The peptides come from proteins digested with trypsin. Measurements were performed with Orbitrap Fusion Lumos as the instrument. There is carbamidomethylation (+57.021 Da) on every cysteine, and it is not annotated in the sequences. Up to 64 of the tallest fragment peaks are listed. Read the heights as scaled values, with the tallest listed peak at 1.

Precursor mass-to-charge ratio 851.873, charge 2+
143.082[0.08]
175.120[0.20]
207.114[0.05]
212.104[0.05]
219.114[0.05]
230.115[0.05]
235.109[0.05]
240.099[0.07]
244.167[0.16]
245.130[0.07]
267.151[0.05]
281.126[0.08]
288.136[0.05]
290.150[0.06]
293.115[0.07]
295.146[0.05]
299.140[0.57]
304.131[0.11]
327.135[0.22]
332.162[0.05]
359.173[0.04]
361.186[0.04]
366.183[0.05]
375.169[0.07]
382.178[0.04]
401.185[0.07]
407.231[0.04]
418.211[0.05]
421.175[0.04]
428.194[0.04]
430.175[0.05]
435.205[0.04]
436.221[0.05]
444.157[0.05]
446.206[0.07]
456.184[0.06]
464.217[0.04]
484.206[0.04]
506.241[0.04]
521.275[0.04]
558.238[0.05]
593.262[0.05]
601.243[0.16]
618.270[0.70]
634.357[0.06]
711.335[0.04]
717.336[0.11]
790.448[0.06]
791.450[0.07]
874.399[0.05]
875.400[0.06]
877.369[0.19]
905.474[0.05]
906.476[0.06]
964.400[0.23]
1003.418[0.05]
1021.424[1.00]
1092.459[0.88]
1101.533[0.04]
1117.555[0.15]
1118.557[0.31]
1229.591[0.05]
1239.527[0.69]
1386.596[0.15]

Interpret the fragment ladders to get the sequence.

The 2+ precursor at m/z 851.873 corresponds to a neutral mass of 1701.731 Da.

y ions, from the C-terminus, starting at water plus a proton (19.018):
y1 175.120: +156.102 = R
y2 290.150: +115.030 = D
y3 361.186: +71.036 = A
y5 618.270: +257.084 = a gap that may be C(+57.02) + P, or E + Q (this step gives no order)
y6 717.336: +99.066 = V
y7 877.369: +160.033 = C(+57.02)
y8 964.400: +87.031 = S
y9 1021.424: +57.024 = G
y10 1092.459: +71.035 = A
y11 1239.527: +147.068 = F
y12 1386.596: +147.069 = F
The last y ion falls 316.14 short of MH+, which corresponds to a gap that may be C(+57.02) + R (this step gives no order)

b series, read from the N-terminus, starting from a proton (1.007):
b2 143.082: +142.075 = a gap consistent with A + A
b3 230.115: +87.033 = S
b5 464.217: +234.102 = a gap that may be A + Y, or F + S, or H + P (this step gives no order)

Between the cleavages of b 230.115 and y 1386.596, by the precursor mass: 87.04 = S

Result: <gap 142.075>SSFFAGSCV<gap 257.084>ADR, incomplete where a mass is shown.

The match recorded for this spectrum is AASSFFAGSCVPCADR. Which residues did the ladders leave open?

AA weighs 142.074, for the gap of 142.075.
PC(+57.02) weighs 257.083, for the gap of 257.084.
The peptide's calculated mass is 1701.724 Da.

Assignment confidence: firm, 99%
Annotated peaks: 143.082 b2, 175.120 y1, 207.114 int. SF-CO, 212.104 b3-H2O, 219.114 int. FA, 230.115 b3, 235.109 int. SF, 267.151 int. FF-CO, 290.150 y2, 295.146 int. FF, 299.140 b4-H2O, 361.186 y3, 366.183 int. FFA, 382.178 int. SFF, 436.221 a5, 444.157 int. PCAD, 446.206 b5-H2O, 464.217 b5, 601.243 y5-NH3, 618.270 y5, 717.336 y6, 877.369 y7, 964.400 y8, 1003.418 y9-H2O, 1021.424 y9, 1092.459 y10, 1239.527 y11, 1386.596 y12